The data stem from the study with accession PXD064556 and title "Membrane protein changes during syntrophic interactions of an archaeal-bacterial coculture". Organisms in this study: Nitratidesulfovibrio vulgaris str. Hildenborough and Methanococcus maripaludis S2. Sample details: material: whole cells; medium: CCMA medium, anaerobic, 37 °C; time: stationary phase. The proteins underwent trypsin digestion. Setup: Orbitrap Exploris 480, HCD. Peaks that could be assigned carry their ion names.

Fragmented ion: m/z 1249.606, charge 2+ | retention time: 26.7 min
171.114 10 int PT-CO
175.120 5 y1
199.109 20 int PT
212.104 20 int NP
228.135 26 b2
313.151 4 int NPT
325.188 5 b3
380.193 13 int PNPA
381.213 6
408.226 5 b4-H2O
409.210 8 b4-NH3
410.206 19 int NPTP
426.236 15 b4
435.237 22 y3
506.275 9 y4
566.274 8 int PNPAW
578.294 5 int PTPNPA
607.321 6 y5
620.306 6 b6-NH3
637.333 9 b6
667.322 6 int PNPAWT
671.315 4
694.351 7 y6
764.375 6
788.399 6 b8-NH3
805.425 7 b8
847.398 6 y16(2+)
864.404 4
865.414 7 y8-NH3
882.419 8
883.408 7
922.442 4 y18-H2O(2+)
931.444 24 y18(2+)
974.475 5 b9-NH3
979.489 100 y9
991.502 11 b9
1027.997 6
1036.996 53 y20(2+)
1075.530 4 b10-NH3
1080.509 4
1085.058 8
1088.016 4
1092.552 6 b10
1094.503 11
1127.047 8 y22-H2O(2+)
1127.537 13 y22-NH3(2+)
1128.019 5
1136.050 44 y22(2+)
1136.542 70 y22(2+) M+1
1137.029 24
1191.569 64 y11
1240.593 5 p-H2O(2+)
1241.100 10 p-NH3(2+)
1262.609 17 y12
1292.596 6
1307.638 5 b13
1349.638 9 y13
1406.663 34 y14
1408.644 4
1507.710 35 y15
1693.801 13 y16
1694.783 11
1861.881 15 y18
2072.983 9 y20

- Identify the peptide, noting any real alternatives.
  1. LNPTPNPAWTGSAPDPSTSTAPYR (0.99)

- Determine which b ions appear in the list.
  b2, b3, b4, b6, b8, b9, b10 and b13.

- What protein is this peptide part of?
  NAD-dependent epimerase/dehydratase family protein (DVU_3356, Q725R8, Nitratidesulfovibrio vulgaris), residues 234 to 257.